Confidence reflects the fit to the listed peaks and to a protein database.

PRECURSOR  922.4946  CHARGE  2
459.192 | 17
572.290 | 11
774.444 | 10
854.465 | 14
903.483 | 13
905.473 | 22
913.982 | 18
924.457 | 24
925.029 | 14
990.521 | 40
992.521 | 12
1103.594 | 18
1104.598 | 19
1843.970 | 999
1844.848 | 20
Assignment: VNEDLGLLSEEKASAIR, good
Modifications: none; Calculated mass: 1842.9687 Da; Explained intensity: 92%; Backbone bonds with an ion: 4 of 16; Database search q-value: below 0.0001; From protein: Fumarate hydratase class II (fumC, Q8X769); Protein positions: 58-74
Peaks accounted for:
459.192 | 17 ?
572.290 | 11 ?
774.444 | 10 y7
854.465 | 14 b8
903.483 | 13 y8
905.473 | 22 ?
913.982 | 18 precursor-NH3++
924.457 | 24 b9-NH3
925.029 | 14 ?
990.521 | 40 y9
992.521 | 12 ?
1103.594 | 18 y10
1104.598 | 19 y10 iso1
1843.970 | 999 precursor
1844.848 | 20 ?

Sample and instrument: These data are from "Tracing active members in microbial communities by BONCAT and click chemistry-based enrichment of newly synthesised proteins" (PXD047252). The study covers Saccharomyces cerevisiae and Escherichia coli str. K-12 substr. W3110. Sample conditions: extract: newly synthesised protein eluate (amino acid-blocked streptavidin beads). Cleaved with trypsin. For these measurements the instrument was Bruker Daltonics timsTOF series.